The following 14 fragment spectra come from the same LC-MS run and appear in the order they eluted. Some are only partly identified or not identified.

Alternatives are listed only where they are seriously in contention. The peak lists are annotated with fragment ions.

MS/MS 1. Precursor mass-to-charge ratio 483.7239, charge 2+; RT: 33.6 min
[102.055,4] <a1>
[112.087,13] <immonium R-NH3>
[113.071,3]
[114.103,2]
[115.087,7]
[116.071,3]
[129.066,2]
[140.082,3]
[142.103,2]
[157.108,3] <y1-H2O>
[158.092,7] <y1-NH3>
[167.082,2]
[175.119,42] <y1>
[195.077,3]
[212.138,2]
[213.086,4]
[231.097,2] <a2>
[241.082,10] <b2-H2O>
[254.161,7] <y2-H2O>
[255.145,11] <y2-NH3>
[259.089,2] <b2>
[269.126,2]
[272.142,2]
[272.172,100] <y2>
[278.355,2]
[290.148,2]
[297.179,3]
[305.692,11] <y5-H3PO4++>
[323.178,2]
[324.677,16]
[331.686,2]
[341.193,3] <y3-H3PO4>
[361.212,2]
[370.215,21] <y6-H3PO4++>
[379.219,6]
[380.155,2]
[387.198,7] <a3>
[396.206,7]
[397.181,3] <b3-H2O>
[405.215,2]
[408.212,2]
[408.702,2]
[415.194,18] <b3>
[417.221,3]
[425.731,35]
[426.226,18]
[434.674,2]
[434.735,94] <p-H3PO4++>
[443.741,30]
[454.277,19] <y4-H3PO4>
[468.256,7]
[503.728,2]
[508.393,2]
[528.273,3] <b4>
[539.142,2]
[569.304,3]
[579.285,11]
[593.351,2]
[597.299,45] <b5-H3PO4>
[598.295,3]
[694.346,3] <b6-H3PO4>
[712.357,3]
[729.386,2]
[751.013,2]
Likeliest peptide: EERLS(ph)PR
Chance of being right: 99%
Bonds covered: 5 of 6
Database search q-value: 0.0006

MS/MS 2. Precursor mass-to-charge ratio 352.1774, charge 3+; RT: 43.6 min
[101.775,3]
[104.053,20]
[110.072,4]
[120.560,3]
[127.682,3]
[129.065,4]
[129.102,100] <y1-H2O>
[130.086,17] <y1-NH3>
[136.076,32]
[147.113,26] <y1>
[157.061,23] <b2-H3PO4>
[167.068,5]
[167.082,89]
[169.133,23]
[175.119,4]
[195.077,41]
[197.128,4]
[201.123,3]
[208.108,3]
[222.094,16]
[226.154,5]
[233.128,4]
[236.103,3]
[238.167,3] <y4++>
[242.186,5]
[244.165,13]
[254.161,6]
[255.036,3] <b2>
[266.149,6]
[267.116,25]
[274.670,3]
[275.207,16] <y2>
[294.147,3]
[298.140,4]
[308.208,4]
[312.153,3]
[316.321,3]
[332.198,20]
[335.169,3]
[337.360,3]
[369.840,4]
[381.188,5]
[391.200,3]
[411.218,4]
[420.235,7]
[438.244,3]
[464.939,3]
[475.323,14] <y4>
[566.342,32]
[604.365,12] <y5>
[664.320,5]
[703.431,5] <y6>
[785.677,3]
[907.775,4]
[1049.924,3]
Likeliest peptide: SS(ph)PVESLKK
Chance of being right: 55%
Competing matches: S(ph)SPVESLKK (prob. 40%)

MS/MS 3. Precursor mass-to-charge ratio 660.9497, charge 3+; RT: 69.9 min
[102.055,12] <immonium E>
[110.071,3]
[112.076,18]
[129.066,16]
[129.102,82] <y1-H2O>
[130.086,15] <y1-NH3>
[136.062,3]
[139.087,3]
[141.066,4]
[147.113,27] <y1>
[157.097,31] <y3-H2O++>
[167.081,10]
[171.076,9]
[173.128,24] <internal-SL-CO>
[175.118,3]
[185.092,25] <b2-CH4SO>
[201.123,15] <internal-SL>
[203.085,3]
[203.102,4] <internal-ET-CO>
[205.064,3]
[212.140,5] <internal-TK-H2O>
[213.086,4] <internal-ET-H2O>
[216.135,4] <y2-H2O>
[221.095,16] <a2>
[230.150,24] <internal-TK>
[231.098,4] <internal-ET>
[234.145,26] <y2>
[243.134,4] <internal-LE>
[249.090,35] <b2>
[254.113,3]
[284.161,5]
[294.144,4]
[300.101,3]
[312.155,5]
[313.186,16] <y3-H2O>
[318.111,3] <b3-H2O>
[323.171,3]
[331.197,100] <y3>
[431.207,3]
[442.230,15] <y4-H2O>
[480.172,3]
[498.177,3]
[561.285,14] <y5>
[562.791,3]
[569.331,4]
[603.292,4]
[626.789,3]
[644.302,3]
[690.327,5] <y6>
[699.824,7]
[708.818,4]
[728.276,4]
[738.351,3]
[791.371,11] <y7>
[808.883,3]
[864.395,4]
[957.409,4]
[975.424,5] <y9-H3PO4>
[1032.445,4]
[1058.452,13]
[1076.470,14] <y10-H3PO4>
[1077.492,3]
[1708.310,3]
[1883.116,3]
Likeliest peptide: M(ox)TSLETKTS(ph)DTETEPSK
Chance of being right: 85%
Competing matches: M(ox)TSLETKT(ph)SDTETEPSK (prob. 5%)
Bonds covered: 7 of 16

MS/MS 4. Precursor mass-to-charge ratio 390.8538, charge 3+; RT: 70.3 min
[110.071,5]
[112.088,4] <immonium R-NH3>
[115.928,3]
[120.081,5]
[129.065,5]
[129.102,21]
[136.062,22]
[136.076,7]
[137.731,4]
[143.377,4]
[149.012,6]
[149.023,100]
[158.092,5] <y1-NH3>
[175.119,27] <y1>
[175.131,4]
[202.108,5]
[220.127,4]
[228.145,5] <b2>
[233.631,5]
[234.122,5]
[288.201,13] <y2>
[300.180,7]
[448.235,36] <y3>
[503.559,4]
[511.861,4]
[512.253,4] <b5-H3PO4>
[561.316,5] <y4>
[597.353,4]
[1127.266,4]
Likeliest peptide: RAQS(ph)SLC(cam)LR
Chance of being right: 60%
Competing matches: RAQSS(ph)LC(cam)LR (prob. 40%)

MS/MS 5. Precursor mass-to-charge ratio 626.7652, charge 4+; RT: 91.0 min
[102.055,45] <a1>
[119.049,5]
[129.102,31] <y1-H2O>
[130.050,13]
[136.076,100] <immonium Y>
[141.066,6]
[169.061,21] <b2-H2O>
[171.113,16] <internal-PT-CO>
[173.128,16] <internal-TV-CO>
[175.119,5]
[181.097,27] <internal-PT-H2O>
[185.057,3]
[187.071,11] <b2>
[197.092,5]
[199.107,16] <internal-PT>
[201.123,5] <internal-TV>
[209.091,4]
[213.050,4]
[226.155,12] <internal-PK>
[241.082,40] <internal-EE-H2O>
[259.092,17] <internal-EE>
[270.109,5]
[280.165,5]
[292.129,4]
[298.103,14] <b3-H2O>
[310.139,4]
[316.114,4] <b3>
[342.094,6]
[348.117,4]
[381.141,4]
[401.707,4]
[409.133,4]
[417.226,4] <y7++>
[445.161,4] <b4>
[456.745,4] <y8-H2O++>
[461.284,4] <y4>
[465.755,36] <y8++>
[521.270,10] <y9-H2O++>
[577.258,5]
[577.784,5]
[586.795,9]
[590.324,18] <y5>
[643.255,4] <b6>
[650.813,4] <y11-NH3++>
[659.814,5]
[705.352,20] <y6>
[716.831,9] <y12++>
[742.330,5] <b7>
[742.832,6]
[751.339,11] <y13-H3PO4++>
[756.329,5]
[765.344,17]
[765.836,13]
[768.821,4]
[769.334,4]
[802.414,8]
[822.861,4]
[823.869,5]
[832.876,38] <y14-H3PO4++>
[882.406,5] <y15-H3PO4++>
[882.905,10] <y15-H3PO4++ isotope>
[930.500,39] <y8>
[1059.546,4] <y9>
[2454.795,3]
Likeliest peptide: EGEEPTVYS(ph)DEEEPKDESARK
Chance of being right: 99%
Bonds covered: 12 of 20

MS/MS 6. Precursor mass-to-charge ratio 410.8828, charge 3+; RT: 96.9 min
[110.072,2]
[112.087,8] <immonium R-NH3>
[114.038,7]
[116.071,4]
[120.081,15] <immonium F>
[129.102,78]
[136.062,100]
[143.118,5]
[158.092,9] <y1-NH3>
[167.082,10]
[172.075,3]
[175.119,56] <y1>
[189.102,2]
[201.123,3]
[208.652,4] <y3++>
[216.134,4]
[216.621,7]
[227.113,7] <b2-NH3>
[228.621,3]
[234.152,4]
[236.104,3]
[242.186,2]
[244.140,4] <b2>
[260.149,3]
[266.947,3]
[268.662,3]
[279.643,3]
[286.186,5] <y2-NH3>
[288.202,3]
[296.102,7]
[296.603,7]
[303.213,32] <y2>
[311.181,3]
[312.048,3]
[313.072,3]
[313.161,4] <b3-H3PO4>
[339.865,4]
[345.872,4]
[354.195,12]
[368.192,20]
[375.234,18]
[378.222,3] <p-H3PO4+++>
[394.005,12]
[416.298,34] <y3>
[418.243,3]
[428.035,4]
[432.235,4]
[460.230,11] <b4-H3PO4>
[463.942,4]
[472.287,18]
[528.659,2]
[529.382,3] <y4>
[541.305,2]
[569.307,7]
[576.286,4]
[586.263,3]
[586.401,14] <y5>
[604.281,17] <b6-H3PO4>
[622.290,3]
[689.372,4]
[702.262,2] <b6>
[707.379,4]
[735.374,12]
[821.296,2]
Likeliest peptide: SRS(ph)FSGLIKR
Chance of being right: 90%
Competing matches: SRSFS(ph)GLIKR (prob. 5%)
Bonds covered: 6 of 9

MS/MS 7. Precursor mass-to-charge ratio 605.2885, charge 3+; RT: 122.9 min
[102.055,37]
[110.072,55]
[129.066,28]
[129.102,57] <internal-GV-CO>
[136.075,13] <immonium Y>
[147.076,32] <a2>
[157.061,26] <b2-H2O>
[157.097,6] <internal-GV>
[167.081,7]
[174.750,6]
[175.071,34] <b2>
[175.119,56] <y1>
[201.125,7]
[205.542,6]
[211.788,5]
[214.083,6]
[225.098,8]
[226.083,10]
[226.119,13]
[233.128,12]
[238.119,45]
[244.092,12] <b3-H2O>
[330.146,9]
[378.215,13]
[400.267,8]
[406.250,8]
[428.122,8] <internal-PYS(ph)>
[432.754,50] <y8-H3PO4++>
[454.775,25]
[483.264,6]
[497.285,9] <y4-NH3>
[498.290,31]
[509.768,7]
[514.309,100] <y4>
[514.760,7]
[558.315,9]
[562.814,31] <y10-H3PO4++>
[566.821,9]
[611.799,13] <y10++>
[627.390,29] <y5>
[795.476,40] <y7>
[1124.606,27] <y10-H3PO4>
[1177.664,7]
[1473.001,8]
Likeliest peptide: SSSSSGVPYS(ph)PAIPNKR
Chance of being right: 90%
Bonds covered: 6 of 16

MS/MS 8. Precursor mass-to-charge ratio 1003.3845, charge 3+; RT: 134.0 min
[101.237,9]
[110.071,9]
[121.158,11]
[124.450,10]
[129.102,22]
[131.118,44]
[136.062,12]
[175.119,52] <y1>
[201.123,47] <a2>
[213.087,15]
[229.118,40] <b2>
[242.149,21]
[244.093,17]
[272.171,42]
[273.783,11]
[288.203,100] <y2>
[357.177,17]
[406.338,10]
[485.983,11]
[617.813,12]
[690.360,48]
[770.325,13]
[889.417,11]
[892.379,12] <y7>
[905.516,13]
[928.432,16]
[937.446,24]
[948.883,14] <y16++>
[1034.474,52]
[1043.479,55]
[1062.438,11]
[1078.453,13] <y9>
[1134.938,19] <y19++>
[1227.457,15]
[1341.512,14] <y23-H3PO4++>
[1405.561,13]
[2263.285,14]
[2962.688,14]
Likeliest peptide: VETQS(ph)DEENGRAC(cam)EMNGEEC(cam)AEDLR
Chance of being right: 60%
Competing matches: VET(ph)QSDEENGRAC(cam)EMNGEEC(cam)AEDLR (prob. 30%)

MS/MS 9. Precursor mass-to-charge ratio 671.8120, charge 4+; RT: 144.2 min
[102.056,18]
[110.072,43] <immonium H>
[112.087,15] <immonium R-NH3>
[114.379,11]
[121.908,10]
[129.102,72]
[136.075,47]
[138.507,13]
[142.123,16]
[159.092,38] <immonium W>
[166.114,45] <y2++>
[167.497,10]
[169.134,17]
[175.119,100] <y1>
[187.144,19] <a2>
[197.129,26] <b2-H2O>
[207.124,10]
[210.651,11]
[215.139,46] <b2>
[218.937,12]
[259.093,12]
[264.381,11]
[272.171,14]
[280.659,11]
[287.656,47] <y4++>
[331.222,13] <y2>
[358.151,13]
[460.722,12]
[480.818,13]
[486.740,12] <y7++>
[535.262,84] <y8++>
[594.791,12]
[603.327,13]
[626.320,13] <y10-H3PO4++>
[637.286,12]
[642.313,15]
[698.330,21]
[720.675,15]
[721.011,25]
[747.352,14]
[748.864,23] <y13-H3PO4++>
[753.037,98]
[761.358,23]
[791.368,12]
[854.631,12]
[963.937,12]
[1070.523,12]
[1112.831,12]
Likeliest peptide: LTDPHRAPSDTGSLS(ph)PPWDQDRR
Chance of being right: 85%
Bonds covered: 6 of 22

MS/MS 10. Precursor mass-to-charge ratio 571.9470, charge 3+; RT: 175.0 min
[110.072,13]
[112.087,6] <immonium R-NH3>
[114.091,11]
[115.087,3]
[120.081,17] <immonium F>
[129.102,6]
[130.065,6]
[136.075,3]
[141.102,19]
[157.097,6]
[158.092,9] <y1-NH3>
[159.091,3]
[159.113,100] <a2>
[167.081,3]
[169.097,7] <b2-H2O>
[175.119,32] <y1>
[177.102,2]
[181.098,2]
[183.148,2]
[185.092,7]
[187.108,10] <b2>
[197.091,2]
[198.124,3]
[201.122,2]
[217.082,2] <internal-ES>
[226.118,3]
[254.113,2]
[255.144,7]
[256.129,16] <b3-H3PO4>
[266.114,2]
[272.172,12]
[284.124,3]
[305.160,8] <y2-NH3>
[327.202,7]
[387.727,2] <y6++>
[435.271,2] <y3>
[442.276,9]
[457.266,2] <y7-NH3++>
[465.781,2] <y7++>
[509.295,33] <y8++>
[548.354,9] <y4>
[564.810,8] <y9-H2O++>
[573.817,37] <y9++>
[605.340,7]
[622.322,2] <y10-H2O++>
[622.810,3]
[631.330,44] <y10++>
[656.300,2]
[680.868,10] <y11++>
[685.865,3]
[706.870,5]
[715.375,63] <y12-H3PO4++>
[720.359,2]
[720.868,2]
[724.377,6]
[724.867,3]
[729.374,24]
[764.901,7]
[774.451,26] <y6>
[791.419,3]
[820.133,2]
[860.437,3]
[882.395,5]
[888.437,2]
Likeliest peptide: SVS(ph)VDESRPELIFR
Chance of being right: 98%
Bonds covered: 10 of 13

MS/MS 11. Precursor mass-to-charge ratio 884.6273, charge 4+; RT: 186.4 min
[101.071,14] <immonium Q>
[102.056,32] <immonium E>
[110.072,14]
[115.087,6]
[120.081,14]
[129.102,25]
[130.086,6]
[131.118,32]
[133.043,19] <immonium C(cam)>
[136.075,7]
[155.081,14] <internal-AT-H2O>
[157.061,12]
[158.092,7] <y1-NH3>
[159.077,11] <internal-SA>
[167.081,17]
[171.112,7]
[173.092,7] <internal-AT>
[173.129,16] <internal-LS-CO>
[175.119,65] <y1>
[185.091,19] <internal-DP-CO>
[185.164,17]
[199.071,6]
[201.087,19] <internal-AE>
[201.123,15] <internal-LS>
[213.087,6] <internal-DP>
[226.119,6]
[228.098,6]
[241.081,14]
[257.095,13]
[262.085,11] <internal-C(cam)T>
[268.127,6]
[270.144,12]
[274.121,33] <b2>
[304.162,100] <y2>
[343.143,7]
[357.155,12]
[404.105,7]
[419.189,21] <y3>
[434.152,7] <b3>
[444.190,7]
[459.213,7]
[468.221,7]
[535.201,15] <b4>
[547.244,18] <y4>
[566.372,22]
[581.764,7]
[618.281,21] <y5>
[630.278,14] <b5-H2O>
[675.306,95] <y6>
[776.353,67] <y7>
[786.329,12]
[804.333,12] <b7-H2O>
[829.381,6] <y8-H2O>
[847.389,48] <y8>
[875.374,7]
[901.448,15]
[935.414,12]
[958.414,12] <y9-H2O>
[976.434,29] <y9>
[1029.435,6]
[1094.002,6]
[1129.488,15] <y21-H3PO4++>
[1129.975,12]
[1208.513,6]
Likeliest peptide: LC(cam)C(cam)TLSSLSSAAETGRDPLDS(ph)EEEATGAQDER
Chance of being right: 35%
Competing matches: LC(cam)C(cam)TLSSLSSAAET(ph)GRDPLDSEEEATGAQDER (prob. 15%); LC(cam)C(cam)TLSSLSS(ph)AAETGRDPLDSEEEATGAQDER (prob. 15%); LC(cam)C(cam)TLSSLS(ph)SAAETGRDPLDSEEEATGAQDER (prob. 10%)

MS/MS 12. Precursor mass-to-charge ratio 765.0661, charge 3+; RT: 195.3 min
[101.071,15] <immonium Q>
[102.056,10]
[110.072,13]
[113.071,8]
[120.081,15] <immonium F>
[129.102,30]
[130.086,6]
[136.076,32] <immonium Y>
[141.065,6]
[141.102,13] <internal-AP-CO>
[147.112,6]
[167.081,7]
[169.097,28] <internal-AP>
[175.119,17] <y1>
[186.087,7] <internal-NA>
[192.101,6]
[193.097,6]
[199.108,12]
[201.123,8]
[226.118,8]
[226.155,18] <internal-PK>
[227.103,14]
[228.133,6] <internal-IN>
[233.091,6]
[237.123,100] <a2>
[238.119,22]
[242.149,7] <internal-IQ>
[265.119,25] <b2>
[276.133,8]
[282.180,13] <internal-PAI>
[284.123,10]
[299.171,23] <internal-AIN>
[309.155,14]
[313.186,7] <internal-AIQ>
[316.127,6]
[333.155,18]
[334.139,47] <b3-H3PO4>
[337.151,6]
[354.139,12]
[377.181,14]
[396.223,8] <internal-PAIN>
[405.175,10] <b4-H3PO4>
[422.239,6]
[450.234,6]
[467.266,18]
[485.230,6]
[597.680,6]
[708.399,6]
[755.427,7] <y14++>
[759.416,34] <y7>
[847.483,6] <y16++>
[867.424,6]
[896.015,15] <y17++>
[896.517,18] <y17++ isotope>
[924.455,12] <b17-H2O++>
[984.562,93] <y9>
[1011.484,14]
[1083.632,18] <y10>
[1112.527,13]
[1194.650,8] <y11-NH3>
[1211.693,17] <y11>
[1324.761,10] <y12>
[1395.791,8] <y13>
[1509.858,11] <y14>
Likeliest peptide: TYS(ph)APAINAIQVPKPFSGPVR
Chance of being right: 98%
Bonds covered: 11 of 20
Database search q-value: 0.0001

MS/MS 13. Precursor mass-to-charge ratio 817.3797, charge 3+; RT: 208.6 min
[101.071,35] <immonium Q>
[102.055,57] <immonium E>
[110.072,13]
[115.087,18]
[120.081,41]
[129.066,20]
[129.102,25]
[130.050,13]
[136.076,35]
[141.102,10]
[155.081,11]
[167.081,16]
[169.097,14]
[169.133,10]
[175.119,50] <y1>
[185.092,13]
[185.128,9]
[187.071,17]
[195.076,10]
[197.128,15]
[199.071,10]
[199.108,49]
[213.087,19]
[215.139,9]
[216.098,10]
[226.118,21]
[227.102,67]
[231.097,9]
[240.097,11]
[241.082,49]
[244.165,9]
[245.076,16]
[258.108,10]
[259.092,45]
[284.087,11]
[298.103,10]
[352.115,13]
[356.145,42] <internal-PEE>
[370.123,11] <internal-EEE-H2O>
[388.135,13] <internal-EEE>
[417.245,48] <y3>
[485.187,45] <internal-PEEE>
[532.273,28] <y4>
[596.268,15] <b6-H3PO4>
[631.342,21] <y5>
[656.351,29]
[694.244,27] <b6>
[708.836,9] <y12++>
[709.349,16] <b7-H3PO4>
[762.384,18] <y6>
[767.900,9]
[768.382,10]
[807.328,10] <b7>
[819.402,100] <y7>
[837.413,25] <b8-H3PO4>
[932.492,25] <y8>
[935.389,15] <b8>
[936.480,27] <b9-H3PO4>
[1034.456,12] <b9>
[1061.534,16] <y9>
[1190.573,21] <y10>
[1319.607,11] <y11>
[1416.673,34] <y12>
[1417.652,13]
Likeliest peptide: LPSS(ph)DNLQVPEEELGMVDLER
Chance of being right: 50%
Competing matches: LPS(ph)SDNLQVPEEELGMVDLER (prob. 50%)

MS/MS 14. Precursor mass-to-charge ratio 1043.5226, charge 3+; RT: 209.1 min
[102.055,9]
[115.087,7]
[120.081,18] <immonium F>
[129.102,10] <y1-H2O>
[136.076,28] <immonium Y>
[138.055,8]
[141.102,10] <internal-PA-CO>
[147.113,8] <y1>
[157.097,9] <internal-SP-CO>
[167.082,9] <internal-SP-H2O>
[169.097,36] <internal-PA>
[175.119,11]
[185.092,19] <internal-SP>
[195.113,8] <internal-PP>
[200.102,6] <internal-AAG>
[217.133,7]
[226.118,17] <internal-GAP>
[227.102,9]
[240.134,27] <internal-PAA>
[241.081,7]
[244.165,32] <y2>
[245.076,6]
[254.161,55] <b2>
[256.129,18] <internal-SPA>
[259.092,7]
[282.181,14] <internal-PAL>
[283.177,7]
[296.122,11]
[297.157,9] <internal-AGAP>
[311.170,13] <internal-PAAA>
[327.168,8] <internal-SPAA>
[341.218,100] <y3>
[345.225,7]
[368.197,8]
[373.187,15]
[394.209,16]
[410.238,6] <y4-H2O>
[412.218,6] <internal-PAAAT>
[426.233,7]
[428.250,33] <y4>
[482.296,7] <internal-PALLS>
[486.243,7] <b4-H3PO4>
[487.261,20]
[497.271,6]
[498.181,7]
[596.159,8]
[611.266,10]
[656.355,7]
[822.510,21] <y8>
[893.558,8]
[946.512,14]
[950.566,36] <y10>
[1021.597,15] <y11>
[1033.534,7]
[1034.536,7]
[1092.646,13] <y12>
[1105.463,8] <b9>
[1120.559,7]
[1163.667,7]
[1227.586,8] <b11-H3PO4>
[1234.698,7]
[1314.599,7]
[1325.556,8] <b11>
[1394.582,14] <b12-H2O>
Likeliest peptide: RPS(ph)YSSSLFGYSPAAATAAAAAGAPALLSPPK
Chance of being right: 40%
Competing matches: RPSYSSS(ph)LFGYSPAAATAAAAAGAPALLSPPK (prob. 25%); RPSYS(ph)SSLFGYSPAAATAAAAAGAPALLSPPK (prob. 20%); RPSYSS(ph)SLFGYSPAAATAAAAAGAPALLSPPK (prob. 15%)

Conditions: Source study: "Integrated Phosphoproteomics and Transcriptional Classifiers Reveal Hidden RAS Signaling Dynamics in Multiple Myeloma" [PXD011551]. The sample comes from Homo sapiens. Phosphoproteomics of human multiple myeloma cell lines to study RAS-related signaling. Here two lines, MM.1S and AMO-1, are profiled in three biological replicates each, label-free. For digestion, trypsin was used. Fragmentation was carried out by HCD, with Q Exactive Plus as the instrument.